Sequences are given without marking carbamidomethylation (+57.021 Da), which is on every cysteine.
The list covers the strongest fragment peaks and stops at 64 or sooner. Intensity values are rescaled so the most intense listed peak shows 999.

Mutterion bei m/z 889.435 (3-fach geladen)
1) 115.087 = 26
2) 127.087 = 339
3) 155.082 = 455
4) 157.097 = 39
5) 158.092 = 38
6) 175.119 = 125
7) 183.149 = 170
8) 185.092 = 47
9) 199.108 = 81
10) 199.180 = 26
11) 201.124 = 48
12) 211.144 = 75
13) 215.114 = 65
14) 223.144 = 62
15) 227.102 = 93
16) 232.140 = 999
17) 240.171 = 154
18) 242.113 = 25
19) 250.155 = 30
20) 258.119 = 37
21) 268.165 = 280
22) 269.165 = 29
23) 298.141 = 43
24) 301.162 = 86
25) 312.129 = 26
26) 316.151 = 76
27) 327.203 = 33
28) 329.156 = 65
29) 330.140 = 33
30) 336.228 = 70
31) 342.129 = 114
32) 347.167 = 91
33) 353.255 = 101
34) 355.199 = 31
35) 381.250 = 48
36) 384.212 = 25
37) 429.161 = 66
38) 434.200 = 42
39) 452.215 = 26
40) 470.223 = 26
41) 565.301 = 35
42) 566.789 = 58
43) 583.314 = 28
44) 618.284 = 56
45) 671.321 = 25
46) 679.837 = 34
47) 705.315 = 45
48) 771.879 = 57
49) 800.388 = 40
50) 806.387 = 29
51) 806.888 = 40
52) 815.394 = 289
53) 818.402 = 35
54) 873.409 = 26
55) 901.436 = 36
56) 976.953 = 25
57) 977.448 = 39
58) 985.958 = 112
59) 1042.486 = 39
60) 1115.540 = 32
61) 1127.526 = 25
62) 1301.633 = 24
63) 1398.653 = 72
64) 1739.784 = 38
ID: GPIISDIPEDSPSPEGTRLSPSSDGR 99%
Matched intensity: 86%
Peak annotations: 175.119 (y1); 232.140 (y2); 347.167 (y3); 434.200 (y4); 618.284 (y6); 705.315 (y7); 818.402 (y8); 566.789 (y11^2); 679.837 (y13^2); 771.879 (y15^2); 815.394 (y16^2); 985.958 (y19^2); 155.082 (b2); 268.165 (b3); 381.250 (b4); 583.314 (b6); 158.092 (y1-NH3); 215.114 (y2-NH3); 329.156 (y3-H2O); 330.140 (y3-NH3); 800.388 (y8-H2O); 1115.540 (y11-NH3); 671.321 (y13-NH3^2); 806.387 (y16-H2O^2); 806.888 (y16-NH3^2); 976.953 (y19-H2O^2); 977.448 (y19-NH3^2); 250.155 (b3-H2O); 565.301 (b6-H2O); 127.087 (a2); 240.171 (a3); 353.255 (a4); 157.097 (internal SP-CO); 183.149 (internal PI-CO); 185.092 (internal SP); 199.108 (internal PE-CO); 201.124 (internal IS); 211.144 (internal PI); 227.102 (internal PE); 298.141 (internal ISD-H2O); 316.151 (internal ISD); 342.129 (internal PED); 429.161 (internal PEDS)

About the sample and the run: The sample: run type: standard. Fragmentation mode: HCD. The peptides are synthetic standards.